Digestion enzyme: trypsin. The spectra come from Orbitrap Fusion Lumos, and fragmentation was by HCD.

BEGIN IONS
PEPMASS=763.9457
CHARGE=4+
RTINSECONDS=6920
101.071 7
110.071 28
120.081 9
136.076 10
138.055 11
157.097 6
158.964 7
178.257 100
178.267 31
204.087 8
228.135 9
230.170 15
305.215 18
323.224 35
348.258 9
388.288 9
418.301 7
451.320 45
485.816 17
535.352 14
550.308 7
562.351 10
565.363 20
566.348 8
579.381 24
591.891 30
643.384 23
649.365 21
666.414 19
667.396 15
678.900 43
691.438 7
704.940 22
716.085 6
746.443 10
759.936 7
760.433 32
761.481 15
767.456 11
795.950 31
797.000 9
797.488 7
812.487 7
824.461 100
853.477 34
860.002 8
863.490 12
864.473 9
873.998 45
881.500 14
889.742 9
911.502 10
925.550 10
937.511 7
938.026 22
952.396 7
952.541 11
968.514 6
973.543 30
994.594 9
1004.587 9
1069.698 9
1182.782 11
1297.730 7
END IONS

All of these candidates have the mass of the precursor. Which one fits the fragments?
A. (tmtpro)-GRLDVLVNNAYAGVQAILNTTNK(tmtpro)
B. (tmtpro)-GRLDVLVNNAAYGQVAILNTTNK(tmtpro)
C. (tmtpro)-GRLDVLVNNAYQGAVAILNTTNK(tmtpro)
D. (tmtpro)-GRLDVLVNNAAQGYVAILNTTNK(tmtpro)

A.

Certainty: 99%
Explained peaks: {"b13++": 824.46, "b14++": 874.00, "y1+": 451.32, "b10++": 678.90, "b11++": 760.43, "b12++": 795.95, "b16++": 973.54, "b9++": 643.38, "b15++": 938.03, "y2+": 565.36, "y3+": 666.41, "cleaved tag": 305.22, "y5+": 881.50, "y5-H2O+": 863.49, "y4+": 767.46, "b4+": 746.44, "immonium Y": 136.08, "y6+": 994.59, "y5-NH3+": 864.47, "internal VQ": 228.14, "immonium Q": 101.07, "internal GV": 157.10}